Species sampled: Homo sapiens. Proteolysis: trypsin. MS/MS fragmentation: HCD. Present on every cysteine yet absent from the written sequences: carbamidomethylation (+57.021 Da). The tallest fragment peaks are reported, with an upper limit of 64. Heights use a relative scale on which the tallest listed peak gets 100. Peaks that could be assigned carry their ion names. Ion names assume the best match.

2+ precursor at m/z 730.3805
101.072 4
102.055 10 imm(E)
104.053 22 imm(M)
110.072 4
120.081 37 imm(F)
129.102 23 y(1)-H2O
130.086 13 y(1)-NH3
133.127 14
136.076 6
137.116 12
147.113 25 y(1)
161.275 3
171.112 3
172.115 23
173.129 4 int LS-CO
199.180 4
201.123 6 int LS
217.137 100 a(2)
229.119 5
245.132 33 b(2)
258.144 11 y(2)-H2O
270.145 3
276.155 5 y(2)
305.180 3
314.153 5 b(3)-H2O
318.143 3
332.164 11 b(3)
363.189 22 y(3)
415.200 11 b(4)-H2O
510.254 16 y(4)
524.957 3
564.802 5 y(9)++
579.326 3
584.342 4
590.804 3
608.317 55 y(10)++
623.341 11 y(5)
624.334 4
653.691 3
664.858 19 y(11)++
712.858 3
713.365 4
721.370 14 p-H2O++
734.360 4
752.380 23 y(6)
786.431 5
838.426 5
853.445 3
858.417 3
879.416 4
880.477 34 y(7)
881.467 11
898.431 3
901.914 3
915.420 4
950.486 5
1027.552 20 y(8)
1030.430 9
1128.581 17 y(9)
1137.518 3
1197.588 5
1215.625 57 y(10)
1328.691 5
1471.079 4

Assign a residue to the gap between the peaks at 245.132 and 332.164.
The peaks are 87.032 apart, matching serine (S) with residue mass 87.032.

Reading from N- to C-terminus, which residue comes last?
Lysine [K].

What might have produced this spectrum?
- MLSTFKELFSEK | high

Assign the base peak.
Assignment for m/z 217.137: a(2), i.e. the first 2 residues (ML), charge 1+, minus CO.

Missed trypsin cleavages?
The sequence shows 1: after K6.

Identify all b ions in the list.
b2 and b3.

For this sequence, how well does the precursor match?
m/z (calc) = 730.3787; error = +2.5 ppm.